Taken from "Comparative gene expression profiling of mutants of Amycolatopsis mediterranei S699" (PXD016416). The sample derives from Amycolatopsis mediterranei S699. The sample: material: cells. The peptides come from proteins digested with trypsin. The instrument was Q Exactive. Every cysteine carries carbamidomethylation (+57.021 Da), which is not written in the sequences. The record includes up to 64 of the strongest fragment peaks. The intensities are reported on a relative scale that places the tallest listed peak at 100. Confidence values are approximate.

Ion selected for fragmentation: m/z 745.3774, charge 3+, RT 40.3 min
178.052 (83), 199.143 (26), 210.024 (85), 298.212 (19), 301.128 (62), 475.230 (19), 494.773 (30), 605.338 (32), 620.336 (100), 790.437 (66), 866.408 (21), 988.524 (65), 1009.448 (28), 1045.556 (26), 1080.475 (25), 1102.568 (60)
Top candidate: YHPAAATATTFGGPTGIGTSSLR 90%
Molecular formula: C98H152N28O32 | Calculated mass: 2233.1127 Da | Share of listed intensity explained: 58% | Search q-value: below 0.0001 | Precursor neutral mass: 2233.110 Da
Labelled peaks:
178.052 83 unassigned
199.143 26 unassigned
210.024 85 unassigned
298.212 19 unassigned
301.128 62 b2
475.230 19 unassigned
494.773 30 y10++
605.338 32 unassigned
620.336 100 y6
790.437 66 y8
866.408 21 b9-H2O
988.524 65 y10
1009.448 28 unassigned
1045.556 26 y11
1080.475 25 unassigned
1102.568 60 y12